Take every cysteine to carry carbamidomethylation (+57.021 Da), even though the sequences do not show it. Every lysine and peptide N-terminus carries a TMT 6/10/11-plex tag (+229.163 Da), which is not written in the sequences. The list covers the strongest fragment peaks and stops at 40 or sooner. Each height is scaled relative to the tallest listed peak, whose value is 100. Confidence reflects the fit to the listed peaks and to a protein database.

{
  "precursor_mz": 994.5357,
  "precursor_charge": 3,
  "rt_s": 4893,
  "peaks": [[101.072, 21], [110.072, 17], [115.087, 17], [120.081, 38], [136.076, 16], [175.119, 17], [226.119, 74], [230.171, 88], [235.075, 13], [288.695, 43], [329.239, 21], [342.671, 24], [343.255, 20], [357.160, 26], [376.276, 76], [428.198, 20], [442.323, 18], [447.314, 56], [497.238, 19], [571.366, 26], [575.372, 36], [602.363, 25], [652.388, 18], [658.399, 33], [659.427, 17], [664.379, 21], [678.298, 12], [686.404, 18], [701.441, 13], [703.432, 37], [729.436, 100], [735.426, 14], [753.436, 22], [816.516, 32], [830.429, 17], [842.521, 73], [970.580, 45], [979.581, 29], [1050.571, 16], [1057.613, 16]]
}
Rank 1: LVESAIQSMEEPQM[+15.9949]ALYLQQAK (0.50); alternatively LVESAIQSM[+15.9949]EEPQMALYLQQAK (0.45)
Source protein: Tripartite motif-containing protein 54 (Trim54, Q9ERP3)
Residues: 263-284
Precursor neutral mass: 2980.585 Da
Peak identities (best match): 101.072 Q immonium, 136.076 Y immonium, 226.119 int(PQ), 230.171 tag ion, 343.255 b1, 376.276 y1, 442.323 b2, 447.314 y2, 571.366 b3, 575.372 y3, 658.399 b4, 686.404 y4-NH3, 701.441 a5, 703.432 y4, 729.436 b5, 816.516 y5, 842.521 b6, 970.580 b7, 979.581 y6, 1057.613 b8

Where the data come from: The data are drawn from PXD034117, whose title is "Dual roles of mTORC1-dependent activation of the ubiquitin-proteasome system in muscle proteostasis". The specimen is from Mus musculus. Sample details: material: skeletal muscle. Digestion protease: trypsin. Measured on Q Exactive HF.